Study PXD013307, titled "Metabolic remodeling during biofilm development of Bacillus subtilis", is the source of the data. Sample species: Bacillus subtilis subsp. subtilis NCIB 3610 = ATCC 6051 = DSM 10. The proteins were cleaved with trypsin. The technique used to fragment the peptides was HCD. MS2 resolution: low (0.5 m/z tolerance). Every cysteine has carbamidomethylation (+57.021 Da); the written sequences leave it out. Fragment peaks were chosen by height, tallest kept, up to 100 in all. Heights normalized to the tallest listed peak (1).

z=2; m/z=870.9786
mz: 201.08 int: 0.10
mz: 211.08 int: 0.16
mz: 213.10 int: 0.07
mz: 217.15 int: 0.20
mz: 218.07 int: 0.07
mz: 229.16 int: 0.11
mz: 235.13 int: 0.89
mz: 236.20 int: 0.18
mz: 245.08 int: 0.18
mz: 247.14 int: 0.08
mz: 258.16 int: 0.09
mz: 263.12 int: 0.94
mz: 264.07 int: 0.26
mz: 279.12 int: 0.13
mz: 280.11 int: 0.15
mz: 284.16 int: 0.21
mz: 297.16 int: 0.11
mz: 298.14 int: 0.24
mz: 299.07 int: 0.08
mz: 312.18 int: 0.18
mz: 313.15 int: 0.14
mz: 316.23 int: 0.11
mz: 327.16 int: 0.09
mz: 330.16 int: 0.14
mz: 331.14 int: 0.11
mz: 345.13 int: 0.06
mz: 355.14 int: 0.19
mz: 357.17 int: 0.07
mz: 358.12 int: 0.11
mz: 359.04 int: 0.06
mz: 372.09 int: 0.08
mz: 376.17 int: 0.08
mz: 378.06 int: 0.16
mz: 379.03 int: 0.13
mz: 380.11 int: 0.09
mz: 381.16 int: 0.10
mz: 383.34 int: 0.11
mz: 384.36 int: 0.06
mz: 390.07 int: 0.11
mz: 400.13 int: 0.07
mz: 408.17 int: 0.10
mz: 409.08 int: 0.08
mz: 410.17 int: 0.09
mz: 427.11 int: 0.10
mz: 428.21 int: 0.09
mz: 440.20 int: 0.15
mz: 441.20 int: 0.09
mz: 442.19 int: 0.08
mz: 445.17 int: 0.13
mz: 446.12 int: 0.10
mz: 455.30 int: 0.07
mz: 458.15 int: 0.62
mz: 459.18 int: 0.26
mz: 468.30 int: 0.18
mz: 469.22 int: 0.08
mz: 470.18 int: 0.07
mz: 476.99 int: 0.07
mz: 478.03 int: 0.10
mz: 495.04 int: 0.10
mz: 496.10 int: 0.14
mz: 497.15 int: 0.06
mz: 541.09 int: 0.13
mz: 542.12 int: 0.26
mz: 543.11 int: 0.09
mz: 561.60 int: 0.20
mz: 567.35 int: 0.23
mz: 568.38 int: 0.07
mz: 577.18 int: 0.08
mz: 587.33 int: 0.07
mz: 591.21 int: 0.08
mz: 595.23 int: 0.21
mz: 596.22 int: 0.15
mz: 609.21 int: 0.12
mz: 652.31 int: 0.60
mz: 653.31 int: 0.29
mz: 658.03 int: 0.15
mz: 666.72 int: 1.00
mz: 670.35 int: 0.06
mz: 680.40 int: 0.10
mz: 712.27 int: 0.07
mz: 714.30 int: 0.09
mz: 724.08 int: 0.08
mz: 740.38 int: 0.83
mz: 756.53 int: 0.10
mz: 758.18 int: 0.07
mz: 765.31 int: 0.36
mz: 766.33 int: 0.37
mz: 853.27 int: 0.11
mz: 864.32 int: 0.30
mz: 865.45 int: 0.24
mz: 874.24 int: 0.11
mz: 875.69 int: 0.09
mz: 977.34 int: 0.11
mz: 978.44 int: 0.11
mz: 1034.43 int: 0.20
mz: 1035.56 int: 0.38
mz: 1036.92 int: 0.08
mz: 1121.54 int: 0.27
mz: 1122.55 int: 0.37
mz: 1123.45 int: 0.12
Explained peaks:
  235.13 a2
  245.08 b2-H2O
  263.12 b2
  410.17 b3
  440.20 y4-H2O
  458.15 y4
  459.18 y4 isotope
  577.18 y5-H2O
  595.23 y5
  652.31 y6
  653.31 y6 isotope
  666.72 y13++
  740.38 y14++
  765.31 y7
  864.32 y8
  977.34 y9
  1034.43 y10
  1121.54 y11
Best candidate: YVFPLSGLVIGHPADR [0.99]
Molecular formula: C82H125N21O21 | Calculated mass: 1739.9359 Da | Precursor mass error: +3.9 ppm | Cleavages seen: 10 of 15 | Protein: FMN reductase [NAD(P)H] (nfrA2, P94424) | Precursor neutral mass: 1739.943 Da